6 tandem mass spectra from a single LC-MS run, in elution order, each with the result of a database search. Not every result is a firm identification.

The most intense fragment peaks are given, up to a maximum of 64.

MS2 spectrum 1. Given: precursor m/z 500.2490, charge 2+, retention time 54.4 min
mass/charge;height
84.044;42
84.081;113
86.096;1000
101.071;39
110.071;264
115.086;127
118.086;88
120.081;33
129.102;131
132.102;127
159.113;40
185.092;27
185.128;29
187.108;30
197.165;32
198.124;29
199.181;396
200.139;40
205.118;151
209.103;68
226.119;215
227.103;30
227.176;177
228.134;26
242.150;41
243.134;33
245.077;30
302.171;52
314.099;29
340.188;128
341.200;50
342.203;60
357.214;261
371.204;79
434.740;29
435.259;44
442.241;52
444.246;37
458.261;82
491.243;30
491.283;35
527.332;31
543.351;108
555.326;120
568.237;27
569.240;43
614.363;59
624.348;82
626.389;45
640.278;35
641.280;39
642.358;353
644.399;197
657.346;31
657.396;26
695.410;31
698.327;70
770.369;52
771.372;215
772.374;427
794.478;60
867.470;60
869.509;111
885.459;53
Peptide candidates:
  GLHQDFPSV	medium
Measured neutral mass: 998.483 Da
Assignments: immonium Q-NH3 (84.04), immonium L/I (86.10), immonium Q (101.07), immonium H (110.07), y1 (118.09), immonium F (120.08), y2-H2O (187.11), y2 (205.12), y3 (302.17), p-H2O^2+ (491.24), b6 (698.33)
Another precursor seems to contribute: KISTITPQI, charge 2, m/z 500.81; its peaks: y1 (132.10), y3 (357.21), y4 (458.26), b5 (543.35), b6 (644.40), b8 (869.51)

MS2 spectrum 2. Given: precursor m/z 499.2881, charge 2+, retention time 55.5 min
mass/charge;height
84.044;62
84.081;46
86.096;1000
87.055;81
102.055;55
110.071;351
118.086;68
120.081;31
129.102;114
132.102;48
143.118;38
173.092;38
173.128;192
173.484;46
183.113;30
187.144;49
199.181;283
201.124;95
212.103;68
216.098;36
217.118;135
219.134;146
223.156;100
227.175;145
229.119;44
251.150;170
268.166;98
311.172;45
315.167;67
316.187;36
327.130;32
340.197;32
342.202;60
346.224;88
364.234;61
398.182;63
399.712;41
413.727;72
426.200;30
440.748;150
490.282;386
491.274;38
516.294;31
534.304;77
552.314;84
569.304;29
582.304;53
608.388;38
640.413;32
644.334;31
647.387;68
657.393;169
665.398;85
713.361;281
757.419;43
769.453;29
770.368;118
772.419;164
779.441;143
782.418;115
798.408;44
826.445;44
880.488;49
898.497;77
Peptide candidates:
  HLISTINTV	high
Calculated mass: 996.5604 Da
Backbone bonds with an ion: 6 of 8
Protein's organism: Homo sapiens
Measured neutral mass: 996.562 Da
Order not fixed by the main ion series: H1-L2, S4-T5
Assignments: immonium L/I (86.10), immonium N (87.06), immonium H (110.07), y1 (118.09), internal LI-CO (199.18), y2-H2O (201.12), internal NT (216.10), y2 (219.13), a2 (223.16), internal LI (227.18), b2 (251.15), y3-H2O (315.17), b3-H2O (346.22), b3 (364.23), b8^2+ (440.75), p-H2O^2+ (490.28), b5-H2O (534.30), b5 (552.31), b6-H2O (647.39), b6 (665.40), b7 (779.44), b8 (880.49)

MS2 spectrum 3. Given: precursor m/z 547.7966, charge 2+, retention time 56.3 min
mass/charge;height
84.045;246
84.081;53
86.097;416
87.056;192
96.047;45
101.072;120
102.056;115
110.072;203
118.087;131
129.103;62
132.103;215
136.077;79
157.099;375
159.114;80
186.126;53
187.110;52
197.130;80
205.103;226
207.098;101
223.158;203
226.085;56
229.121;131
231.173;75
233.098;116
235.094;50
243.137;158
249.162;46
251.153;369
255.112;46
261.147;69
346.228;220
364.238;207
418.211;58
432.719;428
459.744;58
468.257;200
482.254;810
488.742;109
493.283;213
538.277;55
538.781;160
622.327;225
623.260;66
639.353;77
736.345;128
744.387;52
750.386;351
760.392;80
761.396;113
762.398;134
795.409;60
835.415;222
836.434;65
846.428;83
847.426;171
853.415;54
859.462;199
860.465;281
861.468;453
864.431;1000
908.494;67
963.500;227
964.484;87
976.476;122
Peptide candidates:
  HLIEEQNVI	high
Calculated mass: 1093.5768 Da
Backbone bonds with an ion: 7 of 8
Protein's organism: Homo sapiens
Measured neutral mass: 1093.579 Da
Order not fixed by the main ion series: H1-L2
Assignments: immonium E-H2O (84.05), immonium L/I (86.10), immonium N (87.06), immonium Q (101.07), immonium E (102.06), immonium H (110.07), y1 (132.10), a2 (223.16), y2 (231.17), internal IE (243.14), b2 (251.15), b3-H2O (346.23), b3 (364.24), b7^2+ (432.72), b8^2+ (482.25), b4 (493.28), b5 (622.33), b6 (750.39), a7 (836.43), b7-H2O (846.43), b7 (864.43), b8 (963.50)

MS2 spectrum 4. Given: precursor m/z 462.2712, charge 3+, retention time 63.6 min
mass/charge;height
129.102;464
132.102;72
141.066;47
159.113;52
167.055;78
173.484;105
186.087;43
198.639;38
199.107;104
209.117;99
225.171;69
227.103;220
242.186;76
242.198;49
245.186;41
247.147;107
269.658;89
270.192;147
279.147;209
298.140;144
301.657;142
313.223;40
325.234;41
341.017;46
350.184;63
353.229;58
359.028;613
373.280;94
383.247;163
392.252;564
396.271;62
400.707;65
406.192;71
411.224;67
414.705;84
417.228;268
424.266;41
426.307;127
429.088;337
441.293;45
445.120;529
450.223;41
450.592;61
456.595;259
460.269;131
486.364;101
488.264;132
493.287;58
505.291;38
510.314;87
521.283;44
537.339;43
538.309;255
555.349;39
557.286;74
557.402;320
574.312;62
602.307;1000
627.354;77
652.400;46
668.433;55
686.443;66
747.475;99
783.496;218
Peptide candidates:
  RLM[+15.9949]ANPEALKIL	high
Calculated mass: 1383.7908 Da
Backbone bonds with an ion: 10 of 11
Protein's organism: Homo sapiens
Measured neutral mass: 1383.792 Da
Order not fixed by the main ion series: R1-L2
Assignments: y1 (132.10), internal AN (186.09), internal PE-CO (199.11), b3^2+ (209.12), internal PE (227.10), internal LK (242.19), a2 (242.20), y2 (245.19), b2 (270.19), internal PEA (298.14), b5^2+ (301.66), internal ALK (313.22), b6^2+ (350.18), b3-CH4SO (353.23), y3 (373.28), y7-H2O^2+ (383.25), y7^2+ (392.25), b7-NH3^2+ (406.19), internal PEAL (411.22), b7^2+ (414.71), b3 (417.23), b4-CH4SO (424.27), internal ALKI (426.31), b8^2+ (450.22), p-NH3^3+ (456.60), a4 (460.27), y4 (486.36), b4 (488.26), b5-CH4SO (538.31), y5 (557.40), a5 (574.31), b5 (602.31), b11^2+ (627.35), internal PEALKI (652.40), y6-H2O (668.43), y6 (686.44), y7 (783.50)

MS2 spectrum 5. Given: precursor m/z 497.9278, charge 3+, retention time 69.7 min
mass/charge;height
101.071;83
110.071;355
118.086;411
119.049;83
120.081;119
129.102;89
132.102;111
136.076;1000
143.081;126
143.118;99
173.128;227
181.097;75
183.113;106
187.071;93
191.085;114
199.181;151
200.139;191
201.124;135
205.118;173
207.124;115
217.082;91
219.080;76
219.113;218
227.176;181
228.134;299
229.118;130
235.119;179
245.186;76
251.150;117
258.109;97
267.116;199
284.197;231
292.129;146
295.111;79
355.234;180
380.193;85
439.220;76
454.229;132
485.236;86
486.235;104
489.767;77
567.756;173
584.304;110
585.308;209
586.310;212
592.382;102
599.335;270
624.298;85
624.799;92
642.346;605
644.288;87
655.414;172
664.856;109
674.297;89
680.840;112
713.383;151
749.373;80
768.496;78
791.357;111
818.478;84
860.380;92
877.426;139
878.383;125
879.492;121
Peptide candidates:
  YMIHEPEPHILL	high
Calculated mass: 1490.7592 Da
Backbone bonds with an ion: 7 of 11
Measured neutral mass: 1490.762 Da
Order not fixed by the main ion series: I3-E5, P6-E7, P8-H9
Assignments: immonium H (110.07), y1 (132.10), immonium Y (136.08), y2-H2O (227.18), y2 (245.19), a2 (267.12), b2 (295.11), internal IHE (380.19), b9^2+ (567.76), y5 (592.38), y10^2+ (599.34), b10^2+ (624.30), b10^2+ M+1 (624.80), y11^2+ (664.86), b5 (674.30), b11^2+ (680.84), y7 (818.48)

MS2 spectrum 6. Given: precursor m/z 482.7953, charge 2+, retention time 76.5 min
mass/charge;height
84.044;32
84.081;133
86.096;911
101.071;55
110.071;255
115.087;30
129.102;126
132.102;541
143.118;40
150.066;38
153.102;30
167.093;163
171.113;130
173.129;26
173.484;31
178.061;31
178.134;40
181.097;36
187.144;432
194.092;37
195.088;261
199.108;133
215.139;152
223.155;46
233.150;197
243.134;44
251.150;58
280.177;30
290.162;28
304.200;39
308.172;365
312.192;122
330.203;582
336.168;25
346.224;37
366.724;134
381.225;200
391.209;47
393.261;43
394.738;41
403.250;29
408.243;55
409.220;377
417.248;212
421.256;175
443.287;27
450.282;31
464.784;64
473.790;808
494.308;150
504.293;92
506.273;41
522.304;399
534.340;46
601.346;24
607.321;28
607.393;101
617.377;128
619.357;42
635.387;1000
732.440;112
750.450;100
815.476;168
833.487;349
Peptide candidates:
  TLGHILPTL	high
Calculated mass: 963.5753 Da
Backbone bonds with an ion: 6 of 8
Protein's organism: Homo sapiens
Measured neutral mass: 963.576 Da
Order not fixed by the main ion series: T1-L2, G3-H4
Assignments: immonium L/I (86.10), immonium H (110.07), y1 (132.10), internal LG-CO (143.12), internal GH-CO (167.09), internal LG (171.11), internal PT-H2O (181.10), a2 (187.14), internal GH (195.09), internal PT (199.11), b2 (215.14), internal HI-CO (223.16), y2 (233.15), internal HI (251.15), internal LGH (308.17), y3-H2O (312.19), y3 (330.20), b7^2+ (366.72), a4 (381.23), b4-H2O (391.21), b8-H2O^2+ (408.24), b4 (409.22), b8^2+ (417.25), internal LGHI (421.26), y4 (443.29), p-H2O^2+ (473.79), a5 (494.31), b5-H2O (504.29), b5 (522.30), a6 (607.39), b6-H2O (617.38), b6 (635.39), b7 (732.44), y7 (750.45), b8-H2O (815.48), b8 (833.49)

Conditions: organism=Homo sapiens. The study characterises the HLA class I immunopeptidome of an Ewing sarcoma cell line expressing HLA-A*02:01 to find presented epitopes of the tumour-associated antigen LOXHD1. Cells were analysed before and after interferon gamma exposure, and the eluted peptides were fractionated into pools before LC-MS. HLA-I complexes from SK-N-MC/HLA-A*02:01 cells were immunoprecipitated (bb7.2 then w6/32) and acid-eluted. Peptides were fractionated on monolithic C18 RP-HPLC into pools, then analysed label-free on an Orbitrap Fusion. Recorded for this sample: run type: fraction series; strain: SK-N-MC expressing HLA-A*02:01; material: cells; health: Ewing sarcoma; treatment: interferon gamma; dose: 100 IU/mL; time: 24 h; extract: HLA class I peptides (bb7.2 immunoprecipitation); fraction: 8. Measurement was carried out with no protease digestion. The mass spectrometer used was Orbitrap Fusion, with HCD as the fragmentation method.